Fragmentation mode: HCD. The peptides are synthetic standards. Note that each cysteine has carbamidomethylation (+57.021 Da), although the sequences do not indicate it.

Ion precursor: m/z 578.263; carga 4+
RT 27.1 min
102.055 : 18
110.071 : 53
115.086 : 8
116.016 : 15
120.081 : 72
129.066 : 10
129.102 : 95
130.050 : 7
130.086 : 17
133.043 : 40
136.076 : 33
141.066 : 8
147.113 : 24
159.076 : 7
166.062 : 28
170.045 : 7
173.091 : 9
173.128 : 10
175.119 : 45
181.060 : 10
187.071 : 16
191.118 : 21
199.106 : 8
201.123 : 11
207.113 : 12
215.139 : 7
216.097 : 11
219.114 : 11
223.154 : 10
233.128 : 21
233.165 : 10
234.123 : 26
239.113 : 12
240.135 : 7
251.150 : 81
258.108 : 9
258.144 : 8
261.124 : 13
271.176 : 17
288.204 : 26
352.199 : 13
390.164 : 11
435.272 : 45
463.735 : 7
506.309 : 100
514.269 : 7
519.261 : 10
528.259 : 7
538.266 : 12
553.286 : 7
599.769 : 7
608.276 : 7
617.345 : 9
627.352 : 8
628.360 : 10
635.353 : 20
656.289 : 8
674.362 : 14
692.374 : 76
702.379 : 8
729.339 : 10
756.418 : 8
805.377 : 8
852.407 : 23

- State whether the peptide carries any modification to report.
  No, none.

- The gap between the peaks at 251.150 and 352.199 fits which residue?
  The interval measures 101.049 and matches threonine (T), residue mass 101.048.

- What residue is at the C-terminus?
  Arginine [R].

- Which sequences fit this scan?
  IHTGEKPYECNECGEAFIR - near certain

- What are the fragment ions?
  102.055 -> Imm-E; 110.071 -> Imm-H; 120.081 -> Imm-F; 133.043 -> Imm-C(cam); 136.076 -> Imm-Y; 141.066 -> int. TG-H2O; 159.076 -> int. TG; 175.119 -> y_1; 187.071 -> int. GE; 191.118 -> int. AF-CO; 219.114 -> int. AF; 223.154 -> a_2; 233.128 -> int. PY-CO; 239.113 -> int. HT; 240.135 -> int. EK-H2O; 251.150 -> b_2; 258.108 -> int. GEA; 258.144 -> int. EK; 261.124 -> int. PY; 271.176 -> y_2-NH3; 288.204 -> y_2; 352.199 -> b_3; 390.164 -> int. PYE; 435.272 -> y_3; 506.309 -> y_4; 519.261 -> b_9-H2O++; 528.259 -> b_9++; 538.266 -> b_5; 599.769 -> b_10-NH3++; 608.276 -> b_10++; 617.345 -> y_5-H2O; 635.353 -> y_5; 656.289 -> b_11-H2O++; 674.362 -> y_6-H2O; 692.374 -> y_6; 852.407 -> y_7

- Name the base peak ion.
  m/z: 506.309 | Ion: y_4 | Description: the last 4 residues (AFIR), charge 1+

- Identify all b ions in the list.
  b2, b3, b5, b9 and b10.

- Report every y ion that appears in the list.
  y1, y2, y3, y4, y5, y6 and y7.